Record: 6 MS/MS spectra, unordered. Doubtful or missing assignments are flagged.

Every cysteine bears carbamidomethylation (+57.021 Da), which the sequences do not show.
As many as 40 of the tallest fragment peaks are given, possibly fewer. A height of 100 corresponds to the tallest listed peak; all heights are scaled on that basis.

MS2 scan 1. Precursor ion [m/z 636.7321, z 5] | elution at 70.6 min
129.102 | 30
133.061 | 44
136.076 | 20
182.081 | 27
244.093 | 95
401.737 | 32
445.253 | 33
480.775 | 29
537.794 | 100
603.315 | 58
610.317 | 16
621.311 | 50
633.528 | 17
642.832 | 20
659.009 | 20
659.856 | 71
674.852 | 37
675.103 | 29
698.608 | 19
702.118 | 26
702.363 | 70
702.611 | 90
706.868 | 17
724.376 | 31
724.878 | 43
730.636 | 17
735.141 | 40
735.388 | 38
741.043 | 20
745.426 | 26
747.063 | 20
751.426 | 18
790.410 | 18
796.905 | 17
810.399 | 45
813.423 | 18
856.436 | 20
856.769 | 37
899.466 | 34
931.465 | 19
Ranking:
1. DQIQKEAEQQQRHIELMNASPIGGFRR	90%
Precursor error: +5.9 ppm
Cleavages seen: 11 of 26
Matched peaks: 401.737 -> y7 2+, 445.253 -> y8 2+ +S, 480.775 -> y9 2+ +A, 537.794 -> y10 2+ +N, 603.315 -> y11 2+ +M, 659.856 -> y12 2+ +L, 724.376 -> y13 2+ +E, 856.436 -> y22 3+, 244.093 -> b2 +DQ, 813.423 -> b7, 810.399 -> b13 2+, 931.465 -> b15 2+ +IE, 621.311 -> b15 3+, 659.009 -> b16 3+ +L, 724.878 -> y13 2+ 13C, 856.769 -> y22 3+ 13C

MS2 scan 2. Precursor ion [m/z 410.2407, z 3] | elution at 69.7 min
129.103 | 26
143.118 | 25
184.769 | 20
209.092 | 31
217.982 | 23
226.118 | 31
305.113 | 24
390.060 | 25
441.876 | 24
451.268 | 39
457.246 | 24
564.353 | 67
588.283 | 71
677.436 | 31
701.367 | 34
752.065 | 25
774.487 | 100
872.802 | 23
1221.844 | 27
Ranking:
1. DPNKPLIRLY	90%
Precursor error: +2.2 ppm
Cleavages seen: 4 of 9
Matched peaks: 451.268 -> y3 +RLY, 564.353 -> y4 +I, 677.436 -> y5 +L, 774.487 -> y6 +P

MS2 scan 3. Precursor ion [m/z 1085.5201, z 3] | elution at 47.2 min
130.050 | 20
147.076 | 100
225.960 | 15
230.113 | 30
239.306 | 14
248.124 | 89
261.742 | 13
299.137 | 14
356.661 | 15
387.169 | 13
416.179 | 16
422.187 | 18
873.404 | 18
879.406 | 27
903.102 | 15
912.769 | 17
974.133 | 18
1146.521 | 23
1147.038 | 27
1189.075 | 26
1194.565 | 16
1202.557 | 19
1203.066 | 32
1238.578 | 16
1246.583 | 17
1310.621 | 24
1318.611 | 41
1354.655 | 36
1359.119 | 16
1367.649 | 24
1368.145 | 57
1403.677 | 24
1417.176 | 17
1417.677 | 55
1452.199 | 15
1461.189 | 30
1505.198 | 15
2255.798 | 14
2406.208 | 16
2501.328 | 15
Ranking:
1. DGKDITTQEKGGTAESRDDGTQLSSGVVSSTQ	60%
Matched peaks: 147.076 -> y1 +Q, 248.124 -> y2 +T, 422.187 -> y4 +SS, 416.179 -> b4, 1202.557 -> b23 2+, 1367.649 -> b27 2+, 1417.176 -> b28 2+ +V, 130.050 -> y1-NH3, 230.113 -> y2-H2O, 1354.655 -> y27-H2O 2+, 879.406 -> b17-NH3 2+, 1359.119 -> b27-NH3 2+, 1452.199 -> b29-NH3 2+, 1203.066 -> b23 2+ 13C, 1368.145 -> b27 2+ 13C, 1417.677 -> b28 2+ 13C

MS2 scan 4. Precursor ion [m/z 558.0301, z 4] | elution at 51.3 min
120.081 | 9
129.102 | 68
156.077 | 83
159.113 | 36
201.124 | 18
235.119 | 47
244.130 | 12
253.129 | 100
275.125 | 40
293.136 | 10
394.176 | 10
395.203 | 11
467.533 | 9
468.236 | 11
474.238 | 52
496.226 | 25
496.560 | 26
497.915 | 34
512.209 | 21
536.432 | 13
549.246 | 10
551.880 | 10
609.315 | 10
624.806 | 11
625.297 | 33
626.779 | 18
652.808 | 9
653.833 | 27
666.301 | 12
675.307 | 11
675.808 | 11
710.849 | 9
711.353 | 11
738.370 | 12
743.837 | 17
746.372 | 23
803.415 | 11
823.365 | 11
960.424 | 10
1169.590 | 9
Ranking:
1. DKFGVKEHEVHNALLSGDPH	90%
Precursor error: -2.7 ppm
Cleavages seen: 9 of 19
Matched peaks: 156.077 -> y1 +H, 253.129 -> y2 +P, 512.209 -> y5 +SGD, 625.297 -> y6 +L, 738.370 -> y7 +L, 244.130 -> b2 +DK, 1169.590 -> b10, 653.833 -> b11 2+ +H, 710.849 -> b12 2+ +N, 474.238 -> b12 3+, 746.372 -> b13 2+ +A, 497.915 -> b13 3+, 235.119 -> y2-H2O, 201.124 -> int LS, 395.203 -> int KEH, 120.081 -> imm(F), 711.353 -> b12 2+ 13C

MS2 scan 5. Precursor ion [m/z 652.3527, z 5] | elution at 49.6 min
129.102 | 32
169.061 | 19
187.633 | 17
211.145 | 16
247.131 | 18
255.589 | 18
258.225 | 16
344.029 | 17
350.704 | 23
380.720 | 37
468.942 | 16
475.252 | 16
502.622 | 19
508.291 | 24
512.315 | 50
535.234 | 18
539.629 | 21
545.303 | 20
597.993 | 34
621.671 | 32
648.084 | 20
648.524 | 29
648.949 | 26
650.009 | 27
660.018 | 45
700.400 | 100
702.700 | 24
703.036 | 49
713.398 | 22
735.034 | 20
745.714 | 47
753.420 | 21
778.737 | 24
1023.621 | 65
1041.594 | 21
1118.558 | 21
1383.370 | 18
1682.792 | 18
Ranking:
1. DRTKSSISSKKSSIQSAANEEPLLPKDVNK	90%
Precursor error: +0.3 ppm
Cleavages seen: 8 of 29
Matched peaks: 475.252 -> y4, 700.400 -> y6 +PK, 350.704 -> y6 2+, 1023.621 -> y9 +PLL, 512.315 -> y9 2+, 753.420 -> b14 2+, 545.303 -> b15 3+ +Q, 597.993 -> b17 3+ +SA, 621.671 -> b18 3+ +A, 702.700 -> b20 3+ +NE, 745.714 -> b21 3+ +E, 129.102 -> y1-H2O, 648.949 -> precursor-NH3 5+, 211.145 -> int PL, 703.036 -> b20 3+ 13C

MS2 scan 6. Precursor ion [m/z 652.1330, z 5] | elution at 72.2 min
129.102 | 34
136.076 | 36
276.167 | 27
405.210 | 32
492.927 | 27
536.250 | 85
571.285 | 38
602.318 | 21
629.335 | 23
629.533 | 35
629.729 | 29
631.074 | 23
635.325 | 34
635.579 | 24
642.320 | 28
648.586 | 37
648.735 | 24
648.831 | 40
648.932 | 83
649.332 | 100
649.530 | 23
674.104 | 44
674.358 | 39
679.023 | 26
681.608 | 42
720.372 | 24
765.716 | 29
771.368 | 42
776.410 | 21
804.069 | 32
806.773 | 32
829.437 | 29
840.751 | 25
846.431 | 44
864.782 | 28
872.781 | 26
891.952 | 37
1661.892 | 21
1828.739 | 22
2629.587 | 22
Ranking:
1. DRLADAEYYKTRVAELREDNKALMETR	90%
Precursor error: -0.6 ppm
Cleavages seen: 9 of 26
Matched peaks: 276.167 -> y2 +TR, 405.210 -> y3 +E, 536.250 -> y4 +M, 649.332 -> y5 +L, 720.372 -> y6 +A, 829.437 -> y20 3+, 571.285 -> b5, 642.320 -> b6 +A, 771.368 -> b7 +E, 765.716 -> b19 3+, 846.431 -> b21 3+ +NK, 648.735 -> precursor-NH3 5+, 136.076 -> imm(Y), 648.932 -> precursor-NH3 5+ 13C

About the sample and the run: The sample under study is from Trichoplusia ni. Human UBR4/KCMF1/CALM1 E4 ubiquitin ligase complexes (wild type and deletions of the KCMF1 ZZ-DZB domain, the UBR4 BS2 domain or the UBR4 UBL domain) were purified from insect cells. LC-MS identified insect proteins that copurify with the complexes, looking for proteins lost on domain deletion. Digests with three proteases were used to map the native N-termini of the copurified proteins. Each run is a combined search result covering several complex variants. Experimental condition: strain: High Five cells; material: purified recombinant human UBR4/KCMF1/CALM1 complex with copurified insect proteins; extract: HisTrap affinity and size-exclusion purification. The protease used was Asp-N. Instrument: Orbitrap Exploris 480 (fragmentation by HCD).